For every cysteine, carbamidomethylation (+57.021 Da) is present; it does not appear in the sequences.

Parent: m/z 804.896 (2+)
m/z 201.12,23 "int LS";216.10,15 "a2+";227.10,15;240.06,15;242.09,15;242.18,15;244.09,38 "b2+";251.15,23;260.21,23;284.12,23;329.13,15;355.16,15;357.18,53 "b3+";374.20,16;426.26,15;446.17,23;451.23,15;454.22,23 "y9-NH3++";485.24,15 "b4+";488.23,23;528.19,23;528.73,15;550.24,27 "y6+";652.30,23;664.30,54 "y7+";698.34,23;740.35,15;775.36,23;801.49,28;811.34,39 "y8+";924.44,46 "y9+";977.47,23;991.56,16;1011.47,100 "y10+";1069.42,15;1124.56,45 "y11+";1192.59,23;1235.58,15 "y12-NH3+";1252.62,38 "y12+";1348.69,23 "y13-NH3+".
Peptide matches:
#1 NELQLSLFNDGSSGK [firm, 99%]
Monoisotopic mass: 1607.7791 Da; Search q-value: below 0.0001; Protein: Phosphoacetylglucosamine mutase (pgm3, A0A060VPT7); Organism: Oncorhynchus mykiss; Observed mass: 1607.777 Da

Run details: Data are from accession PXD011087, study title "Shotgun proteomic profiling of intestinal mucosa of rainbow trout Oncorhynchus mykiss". The sample analysed here came from Oncorhynchus mykiss. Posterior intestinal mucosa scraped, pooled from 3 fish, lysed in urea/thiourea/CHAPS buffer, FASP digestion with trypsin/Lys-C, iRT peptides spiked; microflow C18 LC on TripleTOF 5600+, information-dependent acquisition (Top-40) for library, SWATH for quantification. Sample details: material: posterior intestinal mucosa; treatment: Yersinia ruckeri biotype 2 (A7959-11) bath exposure; time: 3 days post exposure; extract: FASP tryptic digest. Peptides were generated by digestion with trypsin. Instrument = TripleTOF 5600.